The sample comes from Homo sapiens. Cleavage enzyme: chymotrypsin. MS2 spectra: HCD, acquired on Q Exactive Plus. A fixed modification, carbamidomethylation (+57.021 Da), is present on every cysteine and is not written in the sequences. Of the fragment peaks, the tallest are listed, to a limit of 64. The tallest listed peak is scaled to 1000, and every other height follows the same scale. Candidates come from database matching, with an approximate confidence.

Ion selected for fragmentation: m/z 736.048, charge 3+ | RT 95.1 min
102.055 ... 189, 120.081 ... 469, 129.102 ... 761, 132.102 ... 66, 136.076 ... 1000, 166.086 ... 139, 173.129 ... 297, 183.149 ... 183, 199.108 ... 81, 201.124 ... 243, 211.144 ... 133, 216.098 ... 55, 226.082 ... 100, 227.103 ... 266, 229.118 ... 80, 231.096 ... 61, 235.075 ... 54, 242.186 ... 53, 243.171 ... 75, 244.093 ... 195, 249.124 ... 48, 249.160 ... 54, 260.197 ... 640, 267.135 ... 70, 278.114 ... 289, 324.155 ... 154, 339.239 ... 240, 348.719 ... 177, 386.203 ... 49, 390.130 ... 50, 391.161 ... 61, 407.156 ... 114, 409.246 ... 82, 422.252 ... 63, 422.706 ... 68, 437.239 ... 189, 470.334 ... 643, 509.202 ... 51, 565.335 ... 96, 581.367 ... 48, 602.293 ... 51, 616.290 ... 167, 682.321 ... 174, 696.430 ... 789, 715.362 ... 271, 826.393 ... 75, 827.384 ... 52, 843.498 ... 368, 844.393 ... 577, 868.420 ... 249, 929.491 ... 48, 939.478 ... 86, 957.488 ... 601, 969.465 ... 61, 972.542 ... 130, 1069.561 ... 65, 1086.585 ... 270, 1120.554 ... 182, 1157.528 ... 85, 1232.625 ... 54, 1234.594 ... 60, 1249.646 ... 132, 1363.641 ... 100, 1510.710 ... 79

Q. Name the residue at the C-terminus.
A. Leucine or isoleucine (L/I).

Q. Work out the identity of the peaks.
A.
ion	m/z
y1 +L	132.102
y2 +K	260.197
y4 +PI	470.334
y6 +PE	696.430
y6++	348.719
y7 +F	843.498
y7++	422.252
y8 +E	972.542
y9 +N	1086.585
y10 +Y	1249.646
b3 +KQE	386.203
b5 +TE	616.290
b6 +V	715.362
b7++ +E	422.706
b8 +L	957.488
b9 +Y	1120.554
b10 +N	1234.594
b11 +E	1363.641
b11++	682.321
b12 +F	1510.710
y2-H2O	242.186
y2-NH3	243.171
y5-H2O	581.367
y9-NH3	1069.561
y10-NH3	1232.625
b2-H2O++	120.081
b7-H2O	826.393
b7-NH3	827.384
b8-H2O	939.478
a8	929.491
int(PI-CO)	183.149
int(PE-CO)	199.108
int(EV-CO)	201.124
int(PI)	211.144
int(NE-CO)	216.098
int(NE-H2O)	226.082
int(PE)	227.103
int(EV)	229.118
int(ET)	231.096
int(NE)	244.093
int(YN)	278.114
int(PEP)	324.155
int(PIK)	339.239
int(NEF)	391.161
int(YNE)	407.156
int(PEPI)	437.239
int(PEPIK)	565.335
imm E	102.055
imm Y	136.076

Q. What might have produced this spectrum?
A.
#1 KQETEVELYNEFPEPIKL, 0.99